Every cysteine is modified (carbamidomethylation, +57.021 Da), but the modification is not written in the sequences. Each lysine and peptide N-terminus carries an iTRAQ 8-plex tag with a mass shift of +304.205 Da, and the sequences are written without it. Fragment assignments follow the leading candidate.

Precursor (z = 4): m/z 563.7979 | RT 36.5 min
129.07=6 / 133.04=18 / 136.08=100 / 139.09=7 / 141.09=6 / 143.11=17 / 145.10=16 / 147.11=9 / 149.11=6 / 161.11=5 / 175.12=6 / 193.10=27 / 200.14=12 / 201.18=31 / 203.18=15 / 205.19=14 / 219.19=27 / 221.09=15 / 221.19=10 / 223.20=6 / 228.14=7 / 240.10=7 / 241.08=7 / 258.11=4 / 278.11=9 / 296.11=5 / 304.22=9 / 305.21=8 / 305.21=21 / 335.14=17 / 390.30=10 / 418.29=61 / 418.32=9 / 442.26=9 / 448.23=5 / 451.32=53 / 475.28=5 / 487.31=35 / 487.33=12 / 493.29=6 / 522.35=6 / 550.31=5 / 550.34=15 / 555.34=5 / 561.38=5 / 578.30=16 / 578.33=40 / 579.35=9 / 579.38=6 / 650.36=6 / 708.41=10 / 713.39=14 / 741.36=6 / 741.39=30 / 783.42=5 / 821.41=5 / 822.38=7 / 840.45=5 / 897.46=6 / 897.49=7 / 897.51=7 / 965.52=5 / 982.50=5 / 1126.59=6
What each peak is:
- C(cam) immonium, 133.04
- Y immonium, 136.08
- int(GY-CO), 193.10
- int(GY), 221.09
- int(EQ-H2O), 240.10
- int(EQ), 258.11
- int(YN), 278.11
- cleaved tag, 305.21
- a1, 390.30
- b1, 418.29
- y1, 451.32
- a2, 550.34
- b2, 578.33
- y2, 579.38
- y3, 708.41
- a3, 713.39
- b3, 741.39
- b4, 840.45
- b5, 897.49
- y5, 965.52
- prec(2+), 1126.59
Top candidate: LCYVGYNIEQEQK - 0.99
Modified residues: only the fixed ones | Theoretical neutral mass: 2251.1768 Da | Error: -6.4 ppm | Bond coverage: 9 of 12 | Protein match: Actin-related protein 2 (CORO2B, A0ABI7XA77) | Protein positions: 275-287 | Neutral mass: 2251.162 Da

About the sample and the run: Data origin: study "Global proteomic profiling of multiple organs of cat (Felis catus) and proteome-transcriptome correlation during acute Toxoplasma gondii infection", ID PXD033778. In terms of species, the sample is from Felis catus. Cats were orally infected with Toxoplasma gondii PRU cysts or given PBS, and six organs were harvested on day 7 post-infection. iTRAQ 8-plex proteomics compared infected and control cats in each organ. Cleaved with trypsin. For these measurements the instrument was TripleTOF 5600.